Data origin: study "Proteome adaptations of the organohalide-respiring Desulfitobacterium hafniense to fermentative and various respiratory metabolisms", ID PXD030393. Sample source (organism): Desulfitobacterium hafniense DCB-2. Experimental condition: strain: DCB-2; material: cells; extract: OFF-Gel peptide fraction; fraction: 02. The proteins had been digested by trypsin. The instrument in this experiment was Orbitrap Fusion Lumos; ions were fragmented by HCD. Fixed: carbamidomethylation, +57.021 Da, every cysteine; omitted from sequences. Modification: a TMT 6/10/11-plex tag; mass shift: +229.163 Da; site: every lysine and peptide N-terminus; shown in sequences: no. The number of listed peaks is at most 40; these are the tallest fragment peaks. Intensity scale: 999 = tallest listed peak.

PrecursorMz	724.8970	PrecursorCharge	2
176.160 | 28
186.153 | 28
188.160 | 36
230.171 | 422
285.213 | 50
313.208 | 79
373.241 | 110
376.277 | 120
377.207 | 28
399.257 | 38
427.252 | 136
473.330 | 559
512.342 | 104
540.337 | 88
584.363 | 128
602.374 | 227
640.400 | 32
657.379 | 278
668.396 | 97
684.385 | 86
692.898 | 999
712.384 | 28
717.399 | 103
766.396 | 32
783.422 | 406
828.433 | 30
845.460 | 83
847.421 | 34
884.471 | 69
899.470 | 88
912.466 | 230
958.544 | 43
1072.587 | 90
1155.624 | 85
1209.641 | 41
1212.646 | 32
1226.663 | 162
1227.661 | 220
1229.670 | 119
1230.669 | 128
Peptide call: M[Oxidation]NLQDEPK
Estimated confidence: confident
Alternative assignments: nothing close
Molecular formula: C56[13C]8H107N13[15N]2O20S | Calculated monoisotopic mass: 1447.7747 Da | Precursor mass error: +3.3 ppm | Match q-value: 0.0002 | Taxon: Desulfitobacterium hafniense
Fragment ions: 230.17 = intact tag, 376.28 = y1+, 377.21 = b1+, 427.25 = b2-CH4SO+, 473.33 = y2+, 540.34 = b3-CH4SO+, 584.36 = y3-H2O+, 602.37 = y3+, 668.40 = b4-CH4SO+, 692.90 = precursor-CH4SO++, 717.40 = y4+, 783.42 = b5-CH4SO+, 828.43 = y5-NH3+, 845.46 = y5+, 847.42 = b5+, 912.47 = b6-CH4SO+, 958.54 = y6+, 1072.59 = y7+